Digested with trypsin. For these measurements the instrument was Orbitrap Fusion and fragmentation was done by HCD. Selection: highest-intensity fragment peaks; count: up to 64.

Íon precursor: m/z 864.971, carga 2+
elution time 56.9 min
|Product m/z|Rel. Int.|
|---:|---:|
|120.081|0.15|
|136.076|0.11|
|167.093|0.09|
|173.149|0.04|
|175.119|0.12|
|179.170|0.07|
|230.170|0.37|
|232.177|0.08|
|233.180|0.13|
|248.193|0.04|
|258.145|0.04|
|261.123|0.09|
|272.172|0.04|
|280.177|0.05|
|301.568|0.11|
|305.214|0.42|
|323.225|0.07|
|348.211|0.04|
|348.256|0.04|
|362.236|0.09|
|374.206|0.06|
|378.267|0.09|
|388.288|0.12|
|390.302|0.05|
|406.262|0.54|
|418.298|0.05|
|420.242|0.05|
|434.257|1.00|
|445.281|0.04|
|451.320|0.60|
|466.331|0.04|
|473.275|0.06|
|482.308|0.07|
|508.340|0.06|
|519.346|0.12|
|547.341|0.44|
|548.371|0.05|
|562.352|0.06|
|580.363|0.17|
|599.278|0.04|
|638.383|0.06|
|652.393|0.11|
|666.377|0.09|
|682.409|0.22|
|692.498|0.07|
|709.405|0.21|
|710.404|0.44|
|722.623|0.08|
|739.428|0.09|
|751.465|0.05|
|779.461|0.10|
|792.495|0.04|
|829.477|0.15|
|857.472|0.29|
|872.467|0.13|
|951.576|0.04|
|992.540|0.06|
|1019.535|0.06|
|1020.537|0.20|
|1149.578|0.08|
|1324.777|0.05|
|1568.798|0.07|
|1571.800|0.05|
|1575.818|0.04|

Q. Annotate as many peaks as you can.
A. 120.081 -> immonium F, 136.076 -> immonium Y, 305.214 -> tag ion, 406.262 -> a1+, 434.257 -> b1+, 451.320 -> y1+, 519.346 -> a2+, 547.341 -> b2+, 562.352 -> y2-H2O+, 580.363 -> y2+, 682.409 -> a3+, 709.405 -> y3+, 710.404 -> b3+, 829.477 -> a4+, 857.472 -> b4+, 872.467 -> y4+, 992.540 -> a5+, 1019.535 -> y5+, 1020.537 -> b5+, 1149.578 -> b6+

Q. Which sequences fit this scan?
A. [TMTpro]-ELYFYEEK[TMTpro]
Confidence: 99%
Looks chimeric with: [TMTpro]-TPYIVLSGSGK[TMTpro] (2+, m/z 865.52): 508.340 -> y2+, 652.393 -> y4+, 666.377 -> b3+, 739.428 -> y5+, 779.461 -> b4+, 951.576 -> y7+, 1324.777 -> y10+